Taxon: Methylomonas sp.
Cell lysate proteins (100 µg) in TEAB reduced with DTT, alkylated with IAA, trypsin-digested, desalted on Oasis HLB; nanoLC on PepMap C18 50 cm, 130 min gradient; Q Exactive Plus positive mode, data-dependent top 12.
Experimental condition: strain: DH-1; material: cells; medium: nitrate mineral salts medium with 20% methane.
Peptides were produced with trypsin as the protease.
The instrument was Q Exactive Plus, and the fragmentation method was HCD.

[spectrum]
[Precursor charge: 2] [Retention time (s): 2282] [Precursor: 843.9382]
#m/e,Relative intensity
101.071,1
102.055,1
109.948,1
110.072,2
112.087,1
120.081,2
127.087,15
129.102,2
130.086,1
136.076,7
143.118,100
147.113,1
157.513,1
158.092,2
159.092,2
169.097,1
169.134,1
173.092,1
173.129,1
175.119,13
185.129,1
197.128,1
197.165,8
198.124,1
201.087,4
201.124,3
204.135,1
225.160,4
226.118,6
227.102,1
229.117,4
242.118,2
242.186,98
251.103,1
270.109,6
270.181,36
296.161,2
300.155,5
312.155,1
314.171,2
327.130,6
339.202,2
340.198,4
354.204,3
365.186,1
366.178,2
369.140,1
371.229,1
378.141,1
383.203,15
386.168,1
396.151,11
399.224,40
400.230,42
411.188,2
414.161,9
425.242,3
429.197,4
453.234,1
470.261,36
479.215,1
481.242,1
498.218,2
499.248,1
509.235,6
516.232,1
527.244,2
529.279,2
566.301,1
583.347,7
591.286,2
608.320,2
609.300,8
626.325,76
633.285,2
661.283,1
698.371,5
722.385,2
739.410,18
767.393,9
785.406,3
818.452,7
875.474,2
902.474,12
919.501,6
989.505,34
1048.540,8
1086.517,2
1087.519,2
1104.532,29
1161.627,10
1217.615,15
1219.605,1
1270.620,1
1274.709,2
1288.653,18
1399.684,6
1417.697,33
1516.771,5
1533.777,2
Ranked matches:
1) [+57.0215]-LVEALDSYIPEPQR (fairly high, 90%)
PTMs: carbamidomethylation on the N-terminus; Formula: C75H119N19O25; Precursor mass error: -0.4 ppm; Share of listed intensity explained: 80%; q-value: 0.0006; Protein: Elongation factor Tu (tuf, A0A177MYY5); Protein positions: 168-181; Observed mass: 1685.862 Da; Order not shown by the fragments: P10-E11, P12-Q13
Ions assigned: [(101.07, "immonium Q"), (102.06, "immonium E"), (112.09, "immonium R-NH3"), (136.08, "immonium Y"), (143.12, "a1+"), (158.09, "y1-NH3+"), (173.09, "int. EA-CO"), (175.12, "y1+"), (185.13, "int. AL"), (198.12, "int. PQ-CO"), (201.09, "int. EA"), (201.12, "int. VE-CO"), (226.12, "int. PQ"), (227.10, "int. PE"), (229.12, "int. VE"), (242.19, "a2+"), (251.10, "int. SY"), (270.18, "b2+"), (296.16, "int. EAL-H2O"), (300.16, "int. VEA"), (314.17, "int. EAL"), (371.23, "a3+"), (383.20, "y3-NH3+"), (399.22, "b3+"), (400.23, "y3+"), (429.20, "int. EALD"), (470.26, "b4+"), (479.22, "int. LDSY"), (583.35, "b5+"), (608.32, "y5-H2O+"), (626.33, "y5+"), (698.37, "b6+"), (722.39, "y6-NH3+"), (739.41, "y6+"), (767.39, "b7-H2O+"), (785.41, "b7+"), (902.47, "y7+"), (989.51, "y8+"), (1086.52, "y9-H2O+"), (1087.52, "y9-H2O+ 13C"), (1104.53, "y9+"), (1217.62, "y10+"), (1288.65, "y11+"), (1399.68, "y12-H2O+"), (1417.70, "y12+"), (1516.77, "y13+")]